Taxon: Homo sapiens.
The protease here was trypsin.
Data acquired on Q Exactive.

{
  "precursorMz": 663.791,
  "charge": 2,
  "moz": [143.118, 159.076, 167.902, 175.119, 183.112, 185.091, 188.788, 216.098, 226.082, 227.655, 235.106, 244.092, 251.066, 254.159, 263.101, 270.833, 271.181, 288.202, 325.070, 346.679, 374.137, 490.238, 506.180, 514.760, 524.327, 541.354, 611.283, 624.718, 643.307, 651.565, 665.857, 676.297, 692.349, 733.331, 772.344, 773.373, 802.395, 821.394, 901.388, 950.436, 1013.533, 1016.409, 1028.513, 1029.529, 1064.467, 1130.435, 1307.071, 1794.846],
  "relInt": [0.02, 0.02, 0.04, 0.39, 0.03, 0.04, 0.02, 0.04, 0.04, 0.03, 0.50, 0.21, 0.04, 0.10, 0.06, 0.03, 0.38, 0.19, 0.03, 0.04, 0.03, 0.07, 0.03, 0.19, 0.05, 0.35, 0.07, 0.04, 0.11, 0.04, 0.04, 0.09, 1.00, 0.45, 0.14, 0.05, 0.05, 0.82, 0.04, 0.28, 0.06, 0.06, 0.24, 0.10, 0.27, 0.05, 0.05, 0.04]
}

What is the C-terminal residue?
R = arginine.

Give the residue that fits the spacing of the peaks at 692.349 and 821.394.
It works out to 129.045, which fits glutamate (E) (residue mass 129.043).

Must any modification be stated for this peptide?
Yes. The peptide carries the following: trioxidation on C6.

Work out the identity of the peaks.
175.119 -> y1, 216.098 -> int. NE-CO, 226.082 -> int. NE-H2O, 235.106 -> a2, 244.092 -> int. NE, 254.159 -> int. PR, 263.101 -> b2, 288.202 -> y2, 346.679 -> y5²⁺, 506.180 -> b4, 524.327 -> y4-NH3, 541.354 -> y4, 692.349 -> y5, 821.394 -> y6, 950.436 -> y7, 1064.467 -> y8

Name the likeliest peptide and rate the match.
DFNEEC(+47.98)PRLR [90%]

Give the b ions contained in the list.
b2 and b4.

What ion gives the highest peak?
The signal at m/z 692.349 corresponds to y5, namely the last 5 residues (CPRLR), charge 1+.